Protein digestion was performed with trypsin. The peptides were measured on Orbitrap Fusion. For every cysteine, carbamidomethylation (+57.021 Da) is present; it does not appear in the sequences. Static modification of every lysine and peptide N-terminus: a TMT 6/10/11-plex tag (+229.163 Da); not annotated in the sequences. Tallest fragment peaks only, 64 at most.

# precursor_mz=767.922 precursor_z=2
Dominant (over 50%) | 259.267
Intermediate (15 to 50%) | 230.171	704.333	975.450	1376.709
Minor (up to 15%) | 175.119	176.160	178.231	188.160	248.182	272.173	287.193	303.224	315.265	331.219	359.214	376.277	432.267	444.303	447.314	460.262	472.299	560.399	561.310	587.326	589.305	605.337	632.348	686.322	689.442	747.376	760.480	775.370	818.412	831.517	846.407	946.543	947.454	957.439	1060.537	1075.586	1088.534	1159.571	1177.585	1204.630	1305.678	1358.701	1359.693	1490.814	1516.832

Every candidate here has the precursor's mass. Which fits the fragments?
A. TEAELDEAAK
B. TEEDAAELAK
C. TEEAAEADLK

B = TEEDAAELAK. The b and y ions that match come to 8 for A, 18 for B and 8 for C.

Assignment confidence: 0.99
Identified fragments: 230.171 is tag ion; 704.333 is b4; 975.450 is b7; 846.407 is b6; 376.277 is y1; 775.370 is b5; 331.219 is b1; 831.517 is y6; 1088.534 is b8; 447.314 is y2; 560.399 is y3; 460.262 is b2; 689.442 is y4; 1159.571 is b9; 589.305 is b3; 947.454 is a7; 760.480 is y5; 303.224 is a1; 946.543 is y7; 1204.630 is y9; 561.310 is a3; 432.267 is a2; 1075.586 is y8; 818.412 is a6; 747.376 is a5; 1060.537 is a8; 686.322 is b4-H2O; 957.439 is b7-H2O